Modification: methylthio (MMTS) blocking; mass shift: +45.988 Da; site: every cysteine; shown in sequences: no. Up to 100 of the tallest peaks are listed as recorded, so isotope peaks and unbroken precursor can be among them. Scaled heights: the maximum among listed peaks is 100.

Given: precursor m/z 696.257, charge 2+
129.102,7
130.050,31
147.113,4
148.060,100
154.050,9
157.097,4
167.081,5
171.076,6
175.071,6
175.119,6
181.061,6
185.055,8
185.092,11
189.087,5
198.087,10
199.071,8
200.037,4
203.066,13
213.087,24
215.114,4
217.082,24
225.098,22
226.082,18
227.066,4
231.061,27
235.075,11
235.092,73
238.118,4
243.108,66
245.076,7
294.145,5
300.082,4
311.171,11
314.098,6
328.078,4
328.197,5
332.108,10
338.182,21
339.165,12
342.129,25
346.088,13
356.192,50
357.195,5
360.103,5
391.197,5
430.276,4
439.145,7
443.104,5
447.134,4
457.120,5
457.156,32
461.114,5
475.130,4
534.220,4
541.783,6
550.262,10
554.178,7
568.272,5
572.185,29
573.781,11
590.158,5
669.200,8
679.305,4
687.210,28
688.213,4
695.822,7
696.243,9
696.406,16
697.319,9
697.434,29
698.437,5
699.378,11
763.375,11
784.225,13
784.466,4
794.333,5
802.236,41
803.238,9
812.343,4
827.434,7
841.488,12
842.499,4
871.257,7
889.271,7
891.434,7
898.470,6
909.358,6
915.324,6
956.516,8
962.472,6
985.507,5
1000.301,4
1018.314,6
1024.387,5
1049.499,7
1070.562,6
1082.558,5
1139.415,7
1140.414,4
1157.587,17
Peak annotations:
* 148.060 = y1
* 235.092 = y2
* 243.108 = b2
* 356.192 = b3
* 568.272 = b5
* 812.343 = b7
* 130.050 = y1-H2O
* 217.082 = y2-H2O
* 332.108 = y3-H2O
* 447.134 = y4-H2O
* 1018.314 = y9-H2O
* 225.098 = b2-H2O
* 226.082 = b2-NH3
* 338.182 = b3-H2O
* 339.165 = b3-NH3
* 550.262 = b5-H2O
* 679.305 = b6-H2O
* 794.333 = b7-H2O
* 909.358 = b8-H2O
* 1024.387 = b9-H2O
* 1139.415 = b10-H2O
* 215.114 = a2
* 328.197 = a3
* 175.071 = int(DS-CO)
* 185.055 = int(DS-H2O)
* 185.092 = int(PD-CO)
* 203.066 = int(DS)
* 213.087 = int(PD)
* 227.066 = int(DE-H2O)
* 231.061 = int(DD)
* 245.076 = int(DE)
* 342.129 = int(PDE)
* 346.088 = int(DDD)
* 360.103 = int(DED)
* 457.156 = int(PDED)
* 461.114 = int(DDDD)
* 475.130 = int(DEDD)
* 572.185 = int(PDEDD)
* 687.210 = int(PDEDDD)
* 357.195 = b3 isotope
* 688.213 = int(PDEDDD) isotope
* 1140.414 = b10-H2O isotope
Suggested sequence: QNLPDEDDDDSE
Confidence: secure
Mods: none | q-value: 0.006 | Protein match: Methylcrotonoyl-CoA carboxylase subunit alpha, mitochondrial (AXG93_3437s1140, A0A176W0T2) | Species: Marchantia polymorpha | Residues whose order the peaks leave open: Q1-N2, P4-D5, E6-D7

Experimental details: Derived from Marchantia polymorpha. The proteins were cleaved with trypsin. Setup: Orbitrap Exploris 480, HCD.